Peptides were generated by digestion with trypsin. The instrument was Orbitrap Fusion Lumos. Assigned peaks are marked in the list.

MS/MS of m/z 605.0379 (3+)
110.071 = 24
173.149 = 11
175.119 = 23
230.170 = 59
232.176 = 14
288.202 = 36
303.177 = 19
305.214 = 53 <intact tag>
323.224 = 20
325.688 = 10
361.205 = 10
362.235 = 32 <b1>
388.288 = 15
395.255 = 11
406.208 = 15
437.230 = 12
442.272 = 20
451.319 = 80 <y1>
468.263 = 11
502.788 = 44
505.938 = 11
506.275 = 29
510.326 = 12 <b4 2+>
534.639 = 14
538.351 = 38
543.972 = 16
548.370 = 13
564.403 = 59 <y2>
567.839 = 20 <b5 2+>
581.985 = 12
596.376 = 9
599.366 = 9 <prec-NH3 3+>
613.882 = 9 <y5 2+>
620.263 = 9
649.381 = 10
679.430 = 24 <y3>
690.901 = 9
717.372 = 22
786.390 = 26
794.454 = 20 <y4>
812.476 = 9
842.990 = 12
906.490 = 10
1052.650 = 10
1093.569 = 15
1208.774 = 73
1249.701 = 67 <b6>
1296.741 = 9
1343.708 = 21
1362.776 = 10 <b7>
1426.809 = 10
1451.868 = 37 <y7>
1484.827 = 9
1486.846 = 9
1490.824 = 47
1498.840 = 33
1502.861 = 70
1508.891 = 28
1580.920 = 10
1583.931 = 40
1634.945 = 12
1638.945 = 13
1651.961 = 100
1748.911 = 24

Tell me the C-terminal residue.
K = lysine.

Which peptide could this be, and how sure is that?
1. (+304.21)-GPQK(+304.21)DDLK(+304.21), 0.99

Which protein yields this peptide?
CUE domain-containing protein 2 (Cuedc2, Q9CXX9), residues 203 to 210.

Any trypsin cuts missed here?
After K4; 1 in total.

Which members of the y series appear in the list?
y1, y2, y3, y4, y5 and y7.